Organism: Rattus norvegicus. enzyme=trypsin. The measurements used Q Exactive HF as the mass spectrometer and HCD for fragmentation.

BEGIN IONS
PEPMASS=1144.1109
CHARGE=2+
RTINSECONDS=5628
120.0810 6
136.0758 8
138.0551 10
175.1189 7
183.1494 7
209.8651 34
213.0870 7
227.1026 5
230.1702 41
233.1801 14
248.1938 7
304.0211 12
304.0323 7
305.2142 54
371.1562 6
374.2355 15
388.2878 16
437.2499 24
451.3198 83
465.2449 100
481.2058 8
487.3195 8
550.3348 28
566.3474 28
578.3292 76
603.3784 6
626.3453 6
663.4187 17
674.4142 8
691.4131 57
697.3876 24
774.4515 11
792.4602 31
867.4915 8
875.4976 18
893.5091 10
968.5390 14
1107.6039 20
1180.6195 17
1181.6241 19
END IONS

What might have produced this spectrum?
[TMTpro]-C[Carbamidomethyl]LLTTVDPDTGIMDK[TMTpro], probability 99%

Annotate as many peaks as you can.
- 451.3198: y(1)
- 566.3474: y(2)
- 697.3876: y(3)
- 867.4915: y(5)
- 968.5390: y(6)
- 1180.6195: y(8)
- 465.2449: b(1)
- 578.3292: b(2)
- 691.4131: b(3)
- 792.4602: b(4)
- 893.5091: b(5)
- 1107.6039: b(7)
- 774.4515: b(4)-H2O
- 875.4976: b(5)-H2O
- 437.2499: a(1)
- 550.3348: a(2)
- 663.4187: a(3)
- 213.0870: DP internal
- 371.1562: PDTG internal
- 305.2142: tag ion
- 1181.6241: y(8) 13C

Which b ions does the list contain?
b1, b2, b3, b4, b5 and b7.

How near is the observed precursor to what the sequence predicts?
A theoretical m/z of 1144.1121 puts the error at -1.1 ppm.

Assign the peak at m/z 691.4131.
m/z 691.4131 = b(3); the first 3 residues (CLL), charge 1+.

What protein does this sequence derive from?
RCG20363, isoform CRA_a (Mtarc1, A6JGP5), residues 276 to 290 (not unique: other genes encoding it, 1).